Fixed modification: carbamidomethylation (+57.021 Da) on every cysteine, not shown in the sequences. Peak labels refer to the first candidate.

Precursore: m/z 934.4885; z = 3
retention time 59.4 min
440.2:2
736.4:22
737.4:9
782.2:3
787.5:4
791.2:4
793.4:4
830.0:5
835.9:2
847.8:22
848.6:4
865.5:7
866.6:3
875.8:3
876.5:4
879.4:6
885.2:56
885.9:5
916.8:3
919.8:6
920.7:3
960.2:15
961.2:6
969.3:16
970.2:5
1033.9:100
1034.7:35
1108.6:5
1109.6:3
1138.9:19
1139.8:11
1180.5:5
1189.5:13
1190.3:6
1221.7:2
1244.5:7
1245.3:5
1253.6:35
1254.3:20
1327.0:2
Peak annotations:
736.4	y6
865.5	y7
1108.6	y10
1221.7	y11
791.2	b13++
847.8	b14++
919.8	b16++
969.3	b17++
1033.9	b18++
1138.9	b20++
1189.5	b21++
1253.6	b22++
1327.0	b23++
885.2	b23+++
782.2	b13-H2O++
960.2	b17-H2O++
737.4	y6 iso1
866.6	y7 iso1
1109.6	y10 iso1
Interpretation: TQLEHILLRPDTYIGSVEPLTQFM
Confidence: probable
Other possibilities: none
PTMs: none
Monoisotopic mass: 2800.4470 Da
Explained intensity: 70%
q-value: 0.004
Protein match: DNA topoisomerase 2-beta (TOP2B, Q02880)
Protein positions: 59-82
Precursor neutral mass: 2800.444 Da
Order not shown by the fragments: T1-Y13, G15-S16, P19-L20

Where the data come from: The sample was taken from Homo sapiens. Cleavage enzyme: trypsin. Fragmentation: CID. Fragment m/z values are accurate only to about 0.5.